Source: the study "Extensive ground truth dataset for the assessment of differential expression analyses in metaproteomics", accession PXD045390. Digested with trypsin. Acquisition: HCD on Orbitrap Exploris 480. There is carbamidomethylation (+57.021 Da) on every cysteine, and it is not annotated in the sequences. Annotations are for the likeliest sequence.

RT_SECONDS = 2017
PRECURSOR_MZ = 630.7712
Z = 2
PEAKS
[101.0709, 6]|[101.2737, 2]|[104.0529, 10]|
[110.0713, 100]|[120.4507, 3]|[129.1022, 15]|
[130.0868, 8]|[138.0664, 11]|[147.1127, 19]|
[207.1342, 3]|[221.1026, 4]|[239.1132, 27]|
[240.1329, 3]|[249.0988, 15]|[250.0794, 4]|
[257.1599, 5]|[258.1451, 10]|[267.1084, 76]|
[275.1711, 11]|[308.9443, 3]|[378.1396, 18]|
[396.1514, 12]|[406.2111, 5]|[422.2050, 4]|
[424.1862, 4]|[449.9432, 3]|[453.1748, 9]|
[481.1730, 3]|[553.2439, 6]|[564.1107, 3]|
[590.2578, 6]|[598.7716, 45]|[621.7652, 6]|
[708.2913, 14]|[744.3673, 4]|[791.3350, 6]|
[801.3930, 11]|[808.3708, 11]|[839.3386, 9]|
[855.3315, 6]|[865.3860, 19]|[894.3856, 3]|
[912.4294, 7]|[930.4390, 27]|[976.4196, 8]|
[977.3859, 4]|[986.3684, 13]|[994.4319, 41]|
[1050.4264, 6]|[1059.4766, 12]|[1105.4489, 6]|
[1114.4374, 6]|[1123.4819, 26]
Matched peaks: 147.1127: y1 +K, 275.1711: y2 +Q, 406.2111: y3 +M, 553.2439: y4 +M(ox), 808.3708: y7 +PSA, 865.3860: y8 +G, 994.4319: y9 +E, 1123.4819: y10 +E, 267.1084: b2 +HE, 396.1514: b3 +E, 453.1748: b4 +G, 708.2913: b7 +PSA, 855.3315: b8 +M(ox), 986.3684: b9 +M, 1114.4374: b10 +Q, 129.1022: y1-18, 130.0868: y1-17, 257.1599: y2-18, 258.1451: y2-17, 744.3673: y7-64, 791.3350: y7-17, 801.3930: y8-64, 424.1862: y8-18^2, 930.4390: y9-64, 976.4196: y9-18, 1059.4766: y10-64, 1105.4489: y10-18, 249.0988: b2-18, 378.1396: b3-18, 1050.4264: b10-64, 239.1132: a2, 598.7716: precursor-64^2, 621.7652: precursor-18^2, 101.0709: Q immonium, 104.0529: M immonium, 110.0713: H immonium
Best match: HEEGPSAM(ox)MQK (moderate, 70%); alternatively HEEGPSAMM(ox)QK (very weak, 30%)
These differ only in where the modification sits.